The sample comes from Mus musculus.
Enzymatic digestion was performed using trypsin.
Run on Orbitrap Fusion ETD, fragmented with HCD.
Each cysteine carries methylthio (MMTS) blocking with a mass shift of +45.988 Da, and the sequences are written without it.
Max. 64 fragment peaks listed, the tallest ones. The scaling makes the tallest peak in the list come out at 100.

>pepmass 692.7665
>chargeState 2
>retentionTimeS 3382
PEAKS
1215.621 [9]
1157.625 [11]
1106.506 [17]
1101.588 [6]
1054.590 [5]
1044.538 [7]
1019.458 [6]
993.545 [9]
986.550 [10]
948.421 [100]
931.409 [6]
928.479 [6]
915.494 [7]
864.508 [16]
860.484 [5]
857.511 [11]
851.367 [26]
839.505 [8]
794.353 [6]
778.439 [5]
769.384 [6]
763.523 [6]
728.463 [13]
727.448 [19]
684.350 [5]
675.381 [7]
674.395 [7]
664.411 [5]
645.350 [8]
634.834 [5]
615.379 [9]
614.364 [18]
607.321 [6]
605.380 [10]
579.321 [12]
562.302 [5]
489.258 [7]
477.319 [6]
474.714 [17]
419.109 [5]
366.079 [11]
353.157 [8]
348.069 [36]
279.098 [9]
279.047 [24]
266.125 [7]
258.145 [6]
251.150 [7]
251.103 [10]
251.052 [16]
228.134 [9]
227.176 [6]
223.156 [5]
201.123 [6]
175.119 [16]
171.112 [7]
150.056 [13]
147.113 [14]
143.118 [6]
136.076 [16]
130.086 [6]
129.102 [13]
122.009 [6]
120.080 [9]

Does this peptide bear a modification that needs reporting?
No modification to report.

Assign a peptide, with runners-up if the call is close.
- CESAPGCGVWQR	almost certain, 99%

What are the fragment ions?
* 948.42 = y8
* 348.07 = b3-H2O
* 851.37 = y7
* 279.05 = b2
* 474.71 = y8++
* 251.05 = a2
* 175.12 = y1
* 366.08 = b3
* 645.35 = y5
* 489.26 = y3
* 794.35 = y6
* 1019.46 = y9
* 122.01 = a1
* 419.11 = b4-H2O